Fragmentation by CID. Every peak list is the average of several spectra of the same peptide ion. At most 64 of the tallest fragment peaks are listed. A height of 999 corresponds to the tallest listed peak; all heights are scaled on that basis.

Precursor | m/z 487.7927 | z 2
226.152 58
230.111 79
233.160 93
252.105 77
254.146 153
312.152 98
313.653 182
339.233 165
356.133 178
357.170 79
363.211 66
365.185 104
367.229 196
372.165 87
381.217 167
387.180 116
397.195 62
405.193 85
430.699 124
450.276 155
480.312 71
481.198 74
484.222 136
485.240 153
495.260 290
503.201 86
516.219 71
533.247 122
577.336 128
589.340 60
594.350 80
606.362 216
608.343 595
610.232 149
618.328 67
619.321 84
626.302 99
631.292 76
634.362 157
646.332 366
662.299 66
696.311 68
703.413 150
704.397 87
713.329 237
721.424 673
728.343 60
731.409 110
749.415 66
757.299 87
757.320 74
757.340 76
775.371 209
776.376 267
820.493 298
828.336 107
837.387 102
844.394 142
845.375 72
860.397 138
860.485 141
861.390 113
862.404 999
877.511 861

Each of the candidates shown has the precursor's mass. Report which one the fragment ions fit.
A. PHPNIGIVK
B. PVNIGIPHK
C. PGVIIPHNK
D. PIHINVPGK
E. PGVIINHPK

The answer is PGVIINHPK, option E.

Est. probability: 0.99
Identified fragments:
ion	m/z
y3 +HPK	381.217
y4 +N	495.260
y5 +I	608.343
y6 +I	721.424
y7 +V	820.493
y8 +G	877.511
b3 +PGV	254.146
b4 +I	367.229
b5 +I	480.312
b6 +N	594.350
b7 +H	731.409
y3-18	363.211
y6-17	704.397
y8-17	860.485
a3	226.152
a4	339.233
a7	703.413
internal INH	365.185